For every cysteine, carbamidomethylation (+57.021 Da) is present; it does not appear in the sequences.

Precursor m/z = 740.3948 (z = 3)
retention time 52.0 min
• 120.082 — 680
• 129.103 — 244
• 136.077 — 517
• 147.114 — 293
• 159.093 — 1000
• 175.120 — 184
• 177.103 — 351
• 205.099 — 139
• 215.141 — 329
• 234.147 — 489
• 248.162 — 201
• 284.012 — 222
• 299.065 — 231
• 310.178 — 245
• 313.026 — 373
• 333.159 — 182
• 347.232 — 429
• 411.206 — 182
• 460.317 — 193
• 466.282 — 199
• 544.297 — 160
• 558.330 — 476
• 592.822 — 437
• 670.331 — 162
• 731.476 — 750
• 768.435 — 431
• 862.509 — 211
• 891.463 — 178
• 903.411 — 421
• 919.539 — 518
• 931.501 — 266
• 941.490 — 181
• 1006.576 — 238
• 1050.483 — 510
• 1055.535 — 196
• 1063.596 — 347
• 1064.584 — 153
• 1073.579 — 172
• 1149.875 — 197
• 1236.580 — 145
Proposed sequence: GFQLTHSLGGGTGSGMGTLLLSK
Certainty: 0.50
Runners-up: GFQLTHSLGGGTGSGMGTLLISK (0.50)
The I/L forms fit the peaks equally well.
Precursor neutral mass: 2218.163 Da
Marked peaks, assuming the first:
• 120.082 — 680 = imm F
• 129.103 — 244 = y1-H2O
• 136.077 — 517 = none
• 147.114 — 293 = y1
• 159.093 — 1000 = none
• 175.120 — 184 = none
• 177.103 — 351 = a2
• 205.099 — 139 = b2
• 215.141 — 329 = internal-LT
• 234.147 — 489 = y2
• 248.162 — 201 = none
• 284.012 — 222 = none
• 299.065 — 231 = none
• 310.178 — 245 = none
• 313.026 — 373 = none
• 333.159 — 182 = b3
• 347.232 — 429 = y3
• 411.206 — 182 = none
• 460.317 — 193 = y4
• 466.282 — 199 = none
• 544.297 — 160 = none
• 558.330 — 476 = none
• 592.822 — 437 = none
• 670.331 — 162 = b15-H2O++
• 731.476 — 750 = y7
• 768.435 — 431 = none
• 862.509 — 211 = y8
• 891.463 — 178 = none
• 903.411 — 421 = none
• 919.539 — 518 = y9
• 931.501 — 266 = none
• 941.490 — 181 = b9
• 1006.576 — 238 = y10
• 1050.483 — 510 = none
• 1055.535 — 196 = b11
• 1063.596 — 347 = y11
• 1064.584 — 153 = none
• 1073.579 — 172 = none
• 1149.875 — 197 = none
• 1236.580 — 145 = none

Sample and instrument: Taxon: Homo sapiens. Fragmented using HCD.